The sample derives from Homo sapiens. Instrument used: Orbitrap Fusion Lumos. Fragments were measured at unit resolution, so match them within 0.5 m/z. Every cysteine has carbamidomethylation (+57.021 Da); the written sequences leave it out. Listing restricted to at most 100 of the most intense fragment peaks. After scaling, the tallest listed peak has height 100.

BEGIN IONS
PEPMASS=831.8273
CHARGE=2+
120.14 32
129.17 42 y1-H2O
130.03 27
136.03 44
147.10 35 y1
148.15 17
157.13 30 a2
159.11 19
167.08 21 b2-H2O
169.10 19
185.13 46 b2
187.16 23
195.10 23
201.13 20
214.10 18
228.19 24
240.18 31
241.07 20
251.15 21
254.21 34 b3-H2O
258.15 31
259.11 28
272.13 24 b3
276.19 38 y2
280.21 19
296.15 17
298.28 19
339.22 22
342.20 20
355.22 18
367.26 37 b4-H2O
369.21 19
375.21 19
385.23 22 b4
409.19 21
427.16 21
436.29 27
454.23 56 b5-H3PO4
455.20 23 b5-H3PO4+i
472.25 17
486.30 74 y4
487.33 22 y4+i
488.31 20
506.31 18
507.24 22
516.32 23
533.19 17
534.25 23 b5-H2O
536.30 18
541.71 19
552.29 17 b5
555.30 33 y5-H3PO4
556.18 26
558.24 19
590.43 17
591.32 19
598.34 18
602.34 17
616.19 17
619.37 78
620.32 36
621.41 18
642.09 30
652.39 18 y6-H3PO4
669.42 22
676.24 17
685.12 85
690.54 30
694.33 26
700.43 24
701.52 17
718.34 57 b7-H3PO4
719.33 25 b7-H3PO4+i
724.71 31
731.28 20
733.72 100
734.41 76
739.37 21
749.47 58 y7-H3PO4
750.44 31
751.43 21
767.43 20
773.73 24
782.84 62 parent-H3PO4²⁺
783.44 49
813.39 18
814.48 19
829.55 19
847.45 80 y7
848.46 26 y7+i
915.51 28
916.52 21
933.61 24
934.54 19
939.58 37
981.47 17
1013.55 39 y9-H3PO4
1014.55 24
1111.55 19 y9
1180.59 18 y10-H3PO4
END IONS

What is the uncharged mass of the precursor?
Applying (m/z − 1.00728) × 2 yields 1661.640 Da.

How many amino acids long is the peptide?
14 residues.

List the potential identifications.
  SPSLS(ph)PS(ph)PPS(ph)PLEK (fairly confident)

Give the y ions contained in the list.
y1, y2, y4, y7 and y9.

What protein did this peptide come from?
Microtubule-associated protein 1B (MAP1B, P46821), residues 1256 to 1269.

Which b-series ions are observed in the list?
b2, b3, b4 and b5.